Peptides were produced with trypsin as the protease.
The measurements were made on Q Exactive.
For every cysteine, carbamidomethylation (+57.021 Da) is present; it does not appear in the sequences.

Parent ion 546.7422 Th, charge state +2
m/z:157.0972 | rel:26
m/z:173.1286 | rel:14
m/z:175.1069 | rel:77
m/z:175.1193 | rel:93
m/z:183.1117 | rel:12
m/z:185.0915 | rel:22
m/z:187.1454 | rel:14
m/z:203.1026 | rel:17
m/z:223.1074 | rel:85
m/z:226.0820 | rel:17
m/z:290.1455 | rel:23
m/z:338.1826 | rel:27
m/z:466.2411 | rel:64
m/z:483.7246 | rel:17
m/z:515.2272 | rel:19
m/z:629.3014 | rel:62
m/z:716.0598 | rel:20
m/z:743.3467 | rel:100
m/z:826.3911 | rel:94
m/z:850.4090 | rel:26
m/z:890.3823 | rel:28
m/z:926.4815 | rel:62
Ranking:
* TTM(ox)NYQYR [secure, 99%]
Modified residues: oxidation on M3
Molecular formula: C46H69N13O16S
Order not shown by the fragments: none
Peak identities: 175.1193 = y1; 338.1826 = y2; 466.2411 = y3; 629.3014 = y4; 743.3467 = y5; 890.3823 = y6; 203.1026 = b2; 185.0915 = b2-H2O; 175.1069 = a2